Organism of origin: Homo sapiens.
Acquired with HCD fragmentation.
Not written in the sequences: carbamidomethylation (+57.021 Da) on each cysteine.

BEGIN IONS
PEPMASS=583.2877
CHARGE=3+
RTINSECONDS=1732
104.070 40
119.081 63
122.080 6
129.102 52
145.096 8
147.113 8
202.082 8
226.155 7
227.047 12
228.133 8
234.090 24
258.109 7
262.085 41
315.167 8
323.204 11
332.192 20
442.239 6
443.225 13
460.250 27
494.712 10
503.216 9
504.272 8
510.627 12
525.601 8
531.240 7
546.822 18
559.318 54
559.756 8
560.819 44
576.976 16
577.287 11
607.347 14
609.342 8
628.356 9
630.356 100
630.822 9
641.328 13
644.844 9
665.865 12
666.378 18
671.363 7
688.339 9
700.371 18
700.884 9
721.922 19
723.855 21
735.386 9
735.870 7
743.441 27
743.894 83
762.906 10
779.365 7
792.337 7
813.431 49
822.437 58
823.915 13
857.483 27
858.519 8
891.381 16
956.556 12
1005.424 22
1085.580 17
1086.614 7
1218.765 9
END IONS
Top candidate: TCSGEKEVNLAVQNAK
How sure: strong
PTMs: only the fixed ones
Precursor mass error: -9.0 ppm
Explained intensity: 53%
Bonds covered: 13 of 15
Taxon: Homo sapiens
Annotation:
129.10	y1-H2O
147.11	y1
228.13	internal-NL
234.09	a2
262.09	b2
315.17	y3-NH3
332.19	y3
442.24	y4-H2O
443.23	y4-NH3
460.25	y4
494.71	b9-NH3++
503.22	b9++
559.32	y5
559.76	b10++
577.29	parent-H2O+++
607.35	y11++
630.36	y6
700.37	y13++
735.39	y14-NH3++
743.44	y7
743.89	y14++
823.92	y15++
857.48	y8
891.38	b8
956.56	y9
1005.42	b9
1085.58	y10